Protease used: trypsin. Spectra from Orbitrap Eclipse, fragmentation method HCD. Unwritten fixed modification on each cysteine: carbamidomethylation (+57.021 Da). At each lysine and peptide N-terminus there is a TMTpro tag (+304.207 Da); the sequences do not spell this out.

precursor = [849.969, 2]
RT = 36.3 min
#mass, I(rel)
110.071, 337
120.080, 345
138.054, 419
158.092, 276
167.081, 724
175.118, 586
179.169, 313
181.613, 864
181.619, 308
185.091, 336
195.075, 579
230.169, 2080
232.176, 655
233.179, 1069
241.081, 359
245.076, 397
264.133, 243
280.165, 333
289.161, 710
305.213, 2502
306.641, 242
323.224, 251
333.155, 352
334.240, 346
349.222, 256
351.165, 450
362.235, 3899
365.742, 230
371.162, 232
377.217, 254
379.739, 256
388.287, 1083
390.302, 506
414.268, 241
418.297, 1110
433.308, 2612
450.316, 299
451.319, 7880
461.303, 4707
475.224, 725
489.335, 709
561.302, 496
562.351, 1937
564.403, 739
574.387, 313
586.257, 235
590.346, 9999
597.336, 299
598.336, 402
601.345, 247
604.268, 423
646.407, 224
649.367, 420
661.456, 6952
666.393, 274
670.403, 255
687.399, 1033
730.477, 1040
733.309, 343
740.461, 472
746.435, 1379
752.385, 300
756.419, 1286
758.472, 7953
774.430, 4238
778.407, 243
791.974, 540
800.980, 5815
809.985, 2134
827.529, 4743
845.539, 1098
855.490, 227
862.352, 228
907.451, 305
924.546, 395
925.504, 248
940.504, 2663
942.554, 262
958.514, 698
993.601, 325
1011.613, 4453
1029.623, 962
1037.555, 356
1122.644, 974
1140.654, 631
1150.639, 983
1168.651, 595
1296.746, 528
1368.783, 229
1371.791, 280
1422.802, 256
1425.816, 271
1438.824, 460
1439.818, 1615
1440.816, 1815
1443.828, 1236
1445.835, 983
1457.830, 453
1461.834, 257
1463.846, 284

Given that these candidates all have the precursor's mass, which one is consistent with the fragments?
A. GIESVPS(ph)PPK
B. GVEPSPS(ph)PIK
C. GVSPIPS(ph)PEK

B = GVEPSPS(ph)PIK.

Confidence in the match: 0.99
Peak assignments: 167.081 -> int PS-H2O, 185.091 -> int PS, 305.213 -> tag ion, 334.240 -> a1, 362.235 -> b1, 414.268 -> y5-H3PO4++, 433.308 -> a2, 451.319 -> y1, 461.303 -> b2, 562.351 -> a3, 564.403 -> y2, 590.346 -> b3, 661.456 -> y3, 687.399 -> b4, 730.477 -> y4-H3PO4, 746.435 -> a5, 756.419 -> b5-H2O, 774.430 -> b5, 800.980 -> parent-H3PO4++, 827.529 -> y5-H3PO4, 925.504 -> y5, 940.504 -> b7-H3PO4, 1011.613 -> y7-H3PO4, 1037.555 -> b8-H3PO4, 1140.654 -> y8-H3PO4, 1150.639 -> b9-H3PO4